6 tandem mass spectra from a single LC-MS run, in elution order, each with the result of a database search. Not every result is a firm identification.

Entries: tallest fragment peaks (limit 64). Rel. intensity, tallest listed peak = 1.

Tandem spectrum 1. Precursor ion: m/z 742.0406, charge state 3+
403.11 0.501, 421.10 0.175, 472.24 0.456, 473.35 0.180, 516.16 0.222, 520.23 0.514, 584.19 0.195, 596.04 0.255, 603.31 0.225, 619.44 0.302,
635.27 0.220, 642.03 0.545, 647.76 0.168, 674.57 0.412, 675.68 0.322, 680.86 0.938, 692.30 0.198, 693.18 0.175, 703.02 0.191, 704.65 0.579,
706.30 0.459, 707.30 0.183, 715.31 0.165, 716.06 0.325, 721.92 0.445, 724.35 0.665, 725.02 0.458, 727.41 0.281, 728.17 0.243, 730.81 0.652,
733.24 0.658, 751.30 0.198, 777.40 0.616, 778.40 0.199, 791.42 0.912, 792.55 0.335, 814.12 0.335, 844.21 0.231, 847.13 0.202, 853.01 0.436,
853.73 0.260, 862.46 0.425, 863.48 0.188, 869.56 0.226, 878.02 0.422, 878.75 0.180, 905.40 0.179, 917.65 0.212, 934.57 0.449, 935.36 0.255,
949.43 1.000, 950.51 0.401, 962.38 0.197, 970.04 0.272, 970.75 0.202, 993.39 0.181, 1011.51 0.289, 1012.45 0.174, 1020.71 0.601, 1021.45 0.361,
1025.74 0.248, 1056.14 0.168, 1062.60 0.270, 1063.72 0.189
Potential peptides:
- LATALQKLEEAEKAADESER plus a sodium ion in place of a proton (+21.982 Da), site not determined: 90%
Interpreted peaks:
  680.86 y18+++
  724.35 b13++
  777.40 y7
  1020.71 y18++
  704.65 y19+++
  520.23 y4
  706.30 y6
  934.57 y16++
  853.01 b16++
  878.02 y15++
  814.12 y14++
  970.04 y17++
  1025.74 b19++
  635.27 y5
  917.65 b17++
  778.40 y7 isotope
  707.30 y6 isotope
  905.40 y8
  1056.14 y19++

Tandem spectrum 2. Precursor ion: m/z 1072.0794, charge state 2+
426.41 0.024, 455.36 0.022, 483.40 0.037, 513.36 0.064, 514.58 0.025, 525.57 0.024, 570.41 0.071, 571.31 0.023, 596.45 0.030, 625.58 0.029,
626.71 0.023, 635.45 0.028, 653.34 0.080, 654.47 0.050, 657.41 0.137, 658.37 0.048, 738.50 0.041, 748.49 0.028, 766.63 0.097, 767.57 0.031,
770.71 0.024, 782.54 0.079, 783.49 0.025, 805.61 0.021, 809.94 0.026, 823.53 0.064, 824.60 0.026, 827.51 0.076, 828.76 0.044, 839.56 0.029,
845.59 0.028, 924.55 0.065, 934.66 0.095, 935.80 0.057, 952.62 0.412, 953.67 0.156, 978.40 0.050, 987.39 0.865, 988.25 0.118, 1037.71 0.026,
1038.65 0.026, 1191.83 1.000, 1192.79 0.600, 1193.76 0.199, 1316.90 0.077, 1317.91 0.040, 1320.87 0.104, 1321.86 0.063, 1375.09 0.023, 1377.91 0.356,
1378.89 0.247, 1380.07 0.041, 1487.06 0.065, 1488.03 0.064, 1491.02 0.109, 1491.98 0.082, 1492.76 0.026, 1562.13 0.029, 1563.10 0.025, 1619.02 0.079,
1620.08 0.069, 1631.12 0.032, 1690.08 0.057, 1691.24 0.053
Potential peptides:
- GLP(+15.99)GIAGALGEPGPLGISGPP(+15.99)GAR: 65%
- another sequence or form: 35%
Interpreted peaks:
  1191.83 y13
  987.39 y22++
  1192.79 y13 isotope
  952.62 b11
  1377.91 y15
  1378.89 y15 isotope
  953.67 b11 isotope
  657.41 y7
  1491.02 y16
  1320.87 y14
  766.63 b9
  934.66 b11-H2O
  1491.98 y16 isotope
  653.34 b8
  1619.02 y18
  1316.90 b15
  827.51 y9
  570.41 y6
  1620.08 y18 isotope
  1487.06 b17
  924.55 a11
  823.53 b10
  513.36 y5
  1488.03 b17 isotope
  1321.86 y14 isotope
  1690.08 y19
  935.80 b11-H2O isotope
  1691.24 y19 isotope
  658.37 y7 isotope
  738.50 a9
  1317.91 b15 isotope
  1631.12 b19
  767.57 b9 isotope
  596.45 y13++
  625.58 a8
  1562.13 y17
  635.45 b8-H2O
  748.49 b9-H2O
  845.59 y19++
  1037.71 y11
  824.60 b10 isotope
  1563.10 y17 isotope
  426.41 a5
  525.57 b6
  770.71 y8
  571.31 y6 isotope
  805.61 b10-H2O

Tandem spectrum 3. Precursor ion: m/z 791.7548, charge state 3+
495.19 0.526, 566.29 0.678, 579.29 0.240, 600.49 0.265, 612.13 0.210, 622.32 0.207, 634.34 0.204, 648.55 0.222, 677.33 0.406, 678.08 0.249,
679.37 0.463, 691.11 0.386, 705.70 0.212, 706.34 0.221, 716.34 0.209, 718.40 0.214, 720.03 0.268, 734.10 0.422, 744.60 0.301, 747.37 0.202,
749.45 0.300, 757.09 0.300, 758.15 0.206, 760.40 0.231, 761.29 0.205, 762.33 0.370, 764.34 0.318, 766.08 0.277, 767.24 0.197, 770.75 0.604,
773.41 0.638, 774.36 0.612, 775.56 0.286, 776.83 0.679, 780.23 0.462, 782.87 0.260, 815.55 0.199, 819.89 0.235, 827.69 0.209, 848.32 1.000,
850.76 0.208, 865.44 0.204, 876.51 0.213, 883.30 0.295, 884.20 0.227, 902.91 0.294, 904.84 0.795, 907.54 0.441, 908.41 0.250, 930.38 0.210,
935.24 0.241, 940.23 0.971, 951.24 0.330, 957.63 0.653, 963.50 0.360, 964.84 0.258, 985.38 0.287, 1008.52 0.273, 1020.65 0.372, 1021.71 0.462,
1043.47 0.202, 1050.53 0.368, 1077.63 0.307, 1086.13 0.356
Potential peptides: not identified

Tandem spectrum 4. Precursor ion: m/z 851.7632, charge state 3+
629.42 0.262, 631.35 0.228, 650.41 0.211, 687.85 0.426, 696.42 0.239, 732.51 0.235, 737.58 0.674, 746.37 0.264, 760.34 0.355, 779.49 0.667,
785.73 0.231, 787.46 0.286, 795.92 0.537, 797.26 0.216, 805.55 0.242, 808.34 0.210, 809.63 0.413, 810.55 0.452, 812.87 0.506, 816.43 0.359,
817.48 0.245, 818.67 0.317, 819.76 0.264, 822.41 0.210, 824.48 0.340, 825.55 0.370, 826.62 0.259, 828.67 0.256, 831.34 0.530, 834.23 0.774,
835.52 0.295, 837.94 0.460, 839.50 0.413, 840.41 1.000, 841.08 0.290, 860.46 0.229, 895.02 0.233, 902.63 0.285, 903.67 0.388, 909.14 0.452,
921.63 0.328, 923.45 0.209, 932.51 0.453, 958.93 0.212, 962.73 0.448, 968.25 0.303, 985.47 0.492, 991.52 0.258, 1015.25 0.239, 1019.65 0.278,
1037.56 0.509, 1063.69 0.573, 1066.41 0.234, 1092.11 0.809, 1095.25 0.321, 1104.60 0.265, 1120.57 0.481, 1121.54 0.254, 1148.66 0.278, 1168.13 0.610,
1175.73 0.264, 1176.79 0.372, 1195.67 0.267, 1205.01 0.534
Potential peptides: unknown

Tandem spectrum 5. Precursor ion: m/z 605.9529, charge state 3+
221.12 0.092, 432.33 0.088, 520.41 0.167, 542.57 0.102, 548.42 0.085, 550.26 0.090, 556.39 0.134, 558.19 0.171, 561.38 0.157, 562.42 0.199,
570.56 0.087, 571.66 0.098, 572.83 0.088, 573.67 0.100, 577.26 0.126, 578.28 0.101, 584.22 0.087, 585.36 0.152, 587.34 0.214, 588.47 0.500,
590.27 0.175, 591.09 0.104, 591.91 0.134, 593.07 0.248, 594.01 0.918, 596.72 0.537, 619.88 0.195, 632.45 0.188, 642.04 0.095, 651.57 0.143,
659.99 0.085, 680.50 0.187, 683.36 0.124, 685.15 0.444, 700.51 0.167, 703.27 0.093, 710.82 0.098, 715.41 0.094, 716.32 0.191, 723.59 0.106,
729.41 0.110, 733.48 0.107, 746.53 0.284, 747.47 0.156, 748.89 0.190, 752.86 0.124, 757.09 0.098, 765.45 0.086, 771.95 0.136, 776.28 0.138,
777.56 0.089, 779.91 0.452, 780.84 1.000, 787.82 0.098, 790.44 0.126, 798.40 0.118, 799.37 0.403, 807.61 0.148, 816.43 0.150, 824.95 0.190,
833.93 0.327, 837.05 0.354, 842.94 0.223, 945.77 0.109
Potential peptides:
- (+57.02)-AISEELDHALNDMTSI: 45%
- AISEE(+57.02)LDHALNDMTSI: 15%
- AISE(+57.02)ELDHALNDMTSI: 15%
- another sequence or form: 25%
Interpreted peaks (best match):
  799.37 b14++
  833.93 b15-H2O++
  842.94 b15++
  587.34 b5
  748.89 b13++
  680.50 y6
  700.51 b6

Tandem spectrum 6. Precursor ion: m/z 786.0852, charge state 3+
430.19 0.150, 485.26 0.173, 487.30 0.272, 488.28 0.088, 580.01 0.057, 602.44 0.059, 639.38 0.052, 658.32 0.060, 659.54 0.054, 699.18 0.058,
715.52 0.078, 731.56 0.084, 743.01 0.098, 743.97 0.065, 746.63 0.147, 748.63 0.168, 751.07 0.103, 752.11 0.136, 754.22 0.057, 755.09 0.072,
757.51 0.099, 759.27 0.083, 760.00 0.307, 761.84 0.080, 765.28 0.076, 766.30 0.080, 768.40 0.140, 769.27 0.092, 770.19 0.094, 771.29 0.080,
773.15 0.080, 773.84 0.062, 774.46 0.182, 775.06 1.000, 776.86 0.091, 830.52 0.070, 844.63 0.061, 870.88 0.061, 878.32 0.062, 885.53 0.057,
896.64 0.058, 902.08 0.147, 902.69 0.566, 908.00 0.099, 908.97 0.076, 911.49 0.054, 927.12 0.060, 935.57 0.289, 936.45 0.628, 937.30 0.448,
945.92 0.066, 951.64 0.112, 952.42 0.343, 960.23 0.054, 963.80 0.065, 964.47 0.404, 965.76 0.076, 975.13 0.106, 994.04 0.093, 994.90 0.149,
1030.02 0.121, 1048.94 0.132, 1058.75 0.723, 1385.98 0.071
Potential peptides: unidentified

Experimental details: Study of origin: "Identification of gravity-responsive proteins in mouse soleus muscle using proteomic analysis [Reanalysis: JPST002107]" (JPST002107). Derived from Mus musculus. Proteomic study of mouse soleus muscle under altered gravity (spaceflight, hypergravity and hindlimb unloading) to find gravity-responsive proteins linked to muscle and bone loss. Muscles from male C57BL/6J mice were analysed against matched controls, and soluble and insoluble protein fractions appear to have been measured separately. The sample: strain: C57BL/6J; material: soleus muscle; treatment: hypergravity. The protein sample was treated with trypsin for digestion. The measurements were made on LTQ Orbitrap Elite. Expect fragment mass errors of up to 0.5 m/z.